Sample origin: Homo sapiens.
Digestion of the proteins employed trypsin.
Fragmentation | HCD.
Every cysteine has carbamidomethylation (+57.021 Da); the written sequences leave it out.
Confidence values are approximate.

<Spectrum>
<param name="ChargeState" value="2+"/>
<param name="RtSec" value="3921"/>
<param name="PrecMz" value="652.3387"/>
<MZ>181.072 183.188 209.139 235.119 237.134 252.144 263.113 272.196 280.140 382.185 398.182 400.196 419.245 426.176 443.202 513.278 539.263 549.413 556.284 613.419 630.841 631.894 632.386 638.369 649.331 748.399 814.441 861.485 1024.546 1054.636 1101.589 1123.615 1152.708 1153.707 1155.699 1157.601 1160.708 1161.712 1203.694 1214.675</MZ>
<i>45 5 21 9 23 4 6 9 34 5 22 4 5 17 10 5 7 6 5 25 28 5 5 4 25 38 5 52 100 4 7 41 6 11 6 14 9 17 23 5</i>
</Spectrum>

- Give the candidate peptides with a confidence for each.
  - [Carbamyl]-HVYLVTELMR 0.90

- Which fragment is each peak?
  1024.55 is y8, 861.49 is y7, 181.07 is b1, 1123.62 is y9, 748.40 is y6, 280.14 is b2, 649.33 is y5, 443.20 is b3, 556.28 is b4, 419.25 is y3, 252.14 is a2

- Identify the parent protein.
  Ribosomal protein S6 kinase alpha-1 (RPS6KA1, Q15418), residues 484 to 493.

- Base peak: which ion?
  Peak at m/z 1024.546, assigned y8: the last 8 residues (YLVTELMR), charge 1+.

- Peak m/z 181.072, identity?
  m/z 181.072 is b1: the first residue (H), charge 1+.

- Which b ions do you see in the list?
  b1, b2, b3 and b4.